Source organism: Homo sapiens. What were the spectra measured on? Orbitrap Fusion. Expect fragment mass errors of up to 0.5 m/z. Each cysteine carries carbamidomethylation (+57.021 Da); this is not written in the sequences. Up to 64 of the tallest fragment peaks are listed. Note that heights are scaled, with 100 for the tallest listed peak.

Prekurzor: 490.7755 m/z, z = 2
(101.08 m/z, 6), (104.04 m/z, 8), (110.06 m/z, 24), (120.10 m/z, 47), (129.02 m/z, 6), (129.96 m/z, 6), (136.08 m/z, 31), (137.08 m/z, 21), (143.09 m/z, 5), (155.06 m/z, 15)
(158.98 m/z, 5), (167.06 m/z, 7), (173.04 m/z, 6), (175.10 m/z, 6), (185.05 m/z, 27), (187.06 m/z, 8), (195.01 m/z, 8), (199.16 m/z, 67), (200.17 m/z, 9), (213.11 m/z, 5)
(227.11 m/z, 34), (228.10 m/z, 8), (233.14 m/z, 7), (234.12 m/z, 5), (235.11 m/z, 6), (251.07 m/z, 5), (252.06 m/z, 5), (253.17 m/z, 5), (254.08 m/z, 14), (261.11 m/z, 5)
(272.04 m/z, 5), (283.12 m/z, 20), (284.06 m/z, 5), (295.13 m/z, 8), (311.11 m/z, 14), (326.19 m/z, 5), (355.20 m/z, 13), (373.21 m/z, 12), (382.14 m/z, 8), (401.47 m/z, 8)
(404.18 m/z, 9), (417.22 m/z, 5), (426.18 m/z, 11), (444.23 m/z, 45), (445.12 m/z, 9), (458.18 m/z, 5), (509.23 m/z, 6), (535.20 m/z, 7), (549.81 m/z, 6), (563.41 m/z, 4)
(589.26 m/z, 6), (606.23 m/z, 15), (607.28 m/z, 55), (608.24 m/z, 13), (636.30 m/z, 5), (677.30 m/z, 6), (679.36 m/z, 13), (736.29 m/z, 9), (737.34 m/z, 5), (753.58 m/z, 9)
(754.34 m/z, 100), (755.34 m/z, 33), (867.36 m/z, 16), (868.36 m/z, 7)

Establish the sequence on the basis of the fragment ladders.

Precursor neutral mass is 979.536 Da (m/z 490.7755, charge state 2+).

The y series is read from the C-terminus and starts from water plus a proton (19.018):
y? 185.05: +166.03 = a gap that this step does not resolve
y? 272.04: +86.99 = S
y? 373.21: +101.17 = T
y? 444.23: +71.02 = A
y? 607.28: +163.05 = Y
y? 754.34: +147.06 = F
y? 867.36: +113.02 = L/I
Last y ion to whole peptide (MH+): 113.18 = L/I

These singly charged ions give only part of the sequence: LLFYATS<166.03>. Any L could be I.

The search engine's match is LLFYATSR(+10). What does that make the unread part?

- R(+10): calculated 166.109, observed 166.03
The whole peptide comes to 979.537 Da, against 979.536 measured.

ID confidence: secure
Assignments: 120.10 imm F | 136.08 imm Y | 167.06 y1-H2O | 185.05 y1 | 199.16 a2 | 227.11 b2 | 254.08 y2-H2O | 272.04 y2 | 355.20 y3-H2O | 373.21 y3 | 426.18 y4-H2O | 444.23 y4 | 445.12 y4 isotope | 509.23 a4 | 589.26 y5-H2O | 607.28 y5 | 736.29 y6-H2O | 754.34 y6 | 755.34 y6 isotope | 867.36 y7 | 868.36 y7 isotope